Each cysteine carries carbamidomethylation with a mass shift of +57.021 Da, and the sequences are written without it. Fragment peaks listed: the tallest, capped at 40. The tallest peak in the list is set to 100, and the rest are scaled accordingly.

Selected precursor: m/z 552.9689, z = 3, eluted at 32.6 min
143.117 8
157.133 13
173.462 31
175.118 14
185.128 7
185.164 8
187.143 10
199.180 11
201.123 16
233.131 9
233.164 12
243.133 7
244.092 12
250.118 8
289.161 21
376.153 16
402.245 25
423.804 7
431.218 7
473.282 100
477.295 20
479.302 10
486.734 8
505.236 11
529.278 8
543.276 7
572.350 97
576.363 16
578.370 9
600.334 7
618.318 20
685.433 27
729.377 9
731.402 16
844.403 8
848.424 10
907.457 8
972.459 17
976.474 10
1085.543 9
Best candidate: KKDDIEDQLVAINR
Match confidence: 0.99
Other contenders: none in contention
Mods: none; Molecular formula: C70H121N21O25; Precursor error: +0.4 ppm; Share of listed intensity explained: 59%; Bond coverage: 9 of 13; Measured neutral mass: 1655.885 Da; Stretches of unproven order: K1-I5
Fragment assignments: 175.12 is y1 +R, 289.16 is y2 +N, 402.25 is y3 +I, 473.28 is y4 +A, 572.35 is y5 +V, 685.43 is y6 +L, 529.28 is y9^2 +EDQ, 600.33 is b5, 729.38 is b6 +E, 844.40 is b7 +D, 972.46 is b8 +Q, 486.73 is b8^2, 1085.54 is b9 +L, 543.28 is b9^2, 157.13 is int(AI-CO), 185.13 is int(AI), 243.13 is int(IE), 244.09 is int(DQ)

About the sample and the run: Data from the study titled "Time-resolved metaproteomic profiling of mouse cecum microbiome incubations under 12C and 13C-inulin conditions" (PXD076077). enzyme=trypsin. Which instrument and fragmentation? Orbitrap Fusion and HCD.